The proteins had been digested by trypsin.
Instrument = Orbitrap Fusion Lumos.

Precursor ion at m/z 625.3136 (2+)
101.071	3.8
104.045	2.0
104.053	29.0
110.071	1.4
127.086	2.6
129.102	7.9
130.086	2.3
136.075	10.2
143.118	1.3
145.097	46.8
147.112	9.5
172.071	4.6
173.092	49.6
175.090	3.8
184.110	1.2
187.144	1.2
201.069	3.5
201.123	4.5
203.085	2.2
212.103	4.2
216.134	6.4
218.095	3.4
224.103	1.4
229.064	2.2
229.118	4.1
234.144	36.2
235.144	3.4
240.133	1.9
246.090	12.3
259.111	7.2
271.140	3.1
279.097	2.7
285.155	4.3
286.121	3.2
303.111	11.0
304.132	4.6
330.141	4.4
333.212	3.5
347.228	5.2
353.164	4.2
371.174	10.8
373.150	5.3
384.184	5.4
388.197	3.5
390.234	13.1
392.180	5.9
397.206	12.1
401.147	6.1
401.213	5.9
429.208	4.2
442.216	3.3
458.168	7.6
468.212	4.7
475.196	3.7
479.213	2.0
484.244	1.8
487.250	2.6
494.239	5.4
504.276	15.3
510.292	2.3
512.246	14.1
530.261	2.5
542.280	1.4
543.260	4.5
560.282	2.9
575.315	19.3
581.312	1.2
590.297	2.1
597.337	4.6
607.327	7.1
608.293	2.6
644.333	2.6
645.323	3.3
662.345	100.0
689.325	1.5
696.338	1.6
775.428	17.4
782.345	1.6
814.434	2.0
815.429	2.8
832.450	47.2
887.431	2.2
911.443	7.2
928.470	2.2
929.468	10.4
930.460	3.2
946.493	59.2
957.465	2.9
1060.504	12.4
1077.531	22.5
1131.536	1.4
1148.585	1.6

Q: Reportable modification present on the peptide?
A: No, none to report.

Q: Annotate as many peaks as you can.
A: 147.11 y(1) +K, 234.14 y(2) +S, 333.21 y(3) +V, 390.23 y(4) +G, 504.28 y(5) +N, 575.32 y(6) +A, 662.35 y(7) +S, 775.43 y(8) +I, 832.45 y(9) +G, 946.49 y(10) +N, 1077.53 y(11) +M, 173.09 b(2) +TA, 304.13 b(3) +M, 475.20 b(5) +NG, 129.10 y(1)-H2O, 130.09 y(1)-NH3, 216.13 y(2)-H2O, 487.25 y(5)-NH3, 644.33 y(7)-H2O, 645.32 y(7)-NH3, 814.43 y(9)-H2O, 815.43 y(9)-NH3, 929.47 y(10)-NH3, 1060.50 y(11)-NH3, 530.26 y(11)-H2O^2+, 1131.54 y(12)-NH3, 286.12 b(3)-H2O, 401.15 b(4)-NH3, 458.17 b(5)-NH3, 145.10 a(2), 172.07 internal NG, 175.09 internal AM-CO, 201.12 internal IS, 203.09 internal AM, 218.10 internal MN-CO, 246.09 internal MN, 271.14 internal NGV, 285.16 internal NGI, 303.11 internal MNG, 330.14 internal SANG, 104.05 Imm-M

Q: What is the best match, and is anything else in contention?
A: TAMNGISANGVSK
Match confidence: high, 99%

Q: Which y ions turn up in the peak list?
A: y1, y2, y3, y4, y5, y6, y7, y8, y9, y10 and y11.

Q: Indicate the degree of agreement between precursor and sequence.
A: Referenced to the computed m/z of 625.3139, the error is -0.5 ppm.